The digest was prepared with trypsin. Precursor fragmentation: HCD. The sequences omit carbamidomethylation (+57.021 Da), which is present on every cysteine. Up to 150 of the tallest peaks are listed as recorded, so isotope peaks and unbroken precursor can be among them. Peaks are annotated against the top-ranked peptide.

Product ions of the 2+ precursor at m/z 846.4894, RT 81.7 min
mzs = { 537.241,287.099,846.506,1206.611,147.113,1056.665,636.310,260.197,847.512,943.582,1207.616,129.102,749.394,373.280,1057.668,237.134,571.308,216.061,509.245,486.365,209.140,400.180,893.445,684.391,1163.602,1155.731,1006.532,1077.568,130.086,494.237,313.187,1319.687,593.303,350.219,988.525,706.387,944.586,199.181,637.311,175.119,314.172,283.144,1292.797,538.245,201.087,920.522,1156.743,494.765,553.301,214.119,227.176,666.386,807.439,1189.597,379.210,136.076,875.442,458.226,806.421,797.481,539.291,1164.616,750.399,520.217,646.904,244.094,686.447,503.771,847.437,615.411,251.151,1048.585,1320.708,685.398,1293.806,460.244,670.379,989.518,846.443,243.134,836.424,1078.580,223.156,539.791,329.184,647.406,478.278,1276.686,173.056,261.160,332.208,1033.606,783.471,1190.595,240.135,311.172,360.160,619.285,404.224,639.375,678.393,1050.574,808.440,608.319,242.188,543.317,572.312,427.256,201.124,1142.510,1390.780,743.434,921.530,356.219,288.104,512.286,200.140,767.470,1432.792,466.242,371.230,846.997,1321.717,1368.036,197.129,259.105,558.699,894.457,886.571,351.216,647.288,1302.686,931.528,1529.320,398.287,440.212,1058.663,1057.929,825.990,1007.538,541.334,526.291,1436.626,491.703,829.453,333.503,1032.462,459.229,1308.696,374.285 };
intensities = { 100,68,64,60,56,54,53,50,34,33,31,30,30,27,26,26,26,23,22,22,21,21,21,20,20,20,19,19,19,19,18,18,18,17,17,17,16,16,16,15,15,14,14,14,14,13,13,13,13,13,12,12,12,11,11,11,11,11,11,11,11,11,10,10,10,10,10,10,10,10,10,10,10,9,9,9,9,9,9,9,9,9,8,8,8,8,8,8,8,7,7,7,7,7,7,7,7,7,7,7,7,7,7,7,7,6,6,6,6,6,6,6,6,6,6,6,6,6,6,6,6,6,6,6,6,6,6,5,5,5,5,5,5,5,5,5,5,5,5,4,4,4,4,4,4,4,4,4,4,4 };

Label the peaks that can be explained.
147.113 = y1 | 260.197 = y2 | 373.280 = y3 | 486.365 = y4 | 615.411 = y5 | 686.447 = y6 | 943.582 = y9 | 1056.665 = y10 | 1155.731 = y11 | 1292.797 = y12 | 646.904 = y12++ | 767.470 = y15++ | 216.061 = b2 | 287.099 = b3 | 400.180 = b4 | 537.241 = b5 | 636.310 = b6 | 749.394 = b7 | 806.421 = b8 | 893.445 = b9 | 1006.532 = b10 | 503.771 = b10++ | 1077.568 = b11 | 539.291 = b11++ | 1206.611 = b12 | 1319.687 = b13 | 129.102 = y1-H2O | 130.086 = y1-NH3 | 242.188 = y2-H2O | 875.442 = b9-H2O | 988.525 = b10-H2O | 494.765 = b10-H2O++ | 259.105 = a3 | 509.245 = a5 | 608.319 = a6 | 199.181 = int. IL-CO | 201.087 = int. AE | 201.124 = int. SL | 209.140 = int. HV-CO | 223.156 = int. LH-CO | 227.176 = int. IL | 237.134 = int. HV | 243.134 = int. EI | 251.151 = int. LH | 314.172 = int. LAE | 329.184 = int. GSLA | 350.219 = int. LHV | 356.219 = int. EIL | 371.230 = int. IGSL | 379.210 = int. GALH | 427.256 = int. LAEI | 288.104 = b3 13C | 374.285 = y3 13C | 538.245 = b5 13C | 539.791 = b11++ 13C | 637.311 = b6 13C | 647.406 = y12++ 13C | 750.399 = b7 13C | 944.586 = y9 13C | 1007.538 = b10 13C | 1057.668 = y10 13C | 1058.663 = y10 13C2 | 1078.580 = b11 13C | 1156.743 = y11 13C | 1207.616 = b12 13C | 1293.806 = y12 13C

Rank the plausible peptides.
(+43.01)-DGALHVIGSLAEILLK, firm, 99%

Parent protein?
Importin-8 (IPO8, O15397), residues 431 to 446.

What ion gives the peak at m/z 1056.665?
What appears at m/z 1056.665 is y10, namely the last 10 residues (IGSLAEILLK), charge 1+.

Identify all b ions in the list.
b2, b3, b4, b5, b6, b7, b8, b9, b10, b11, b12 and b13.

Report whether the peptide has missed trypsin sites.
Zero.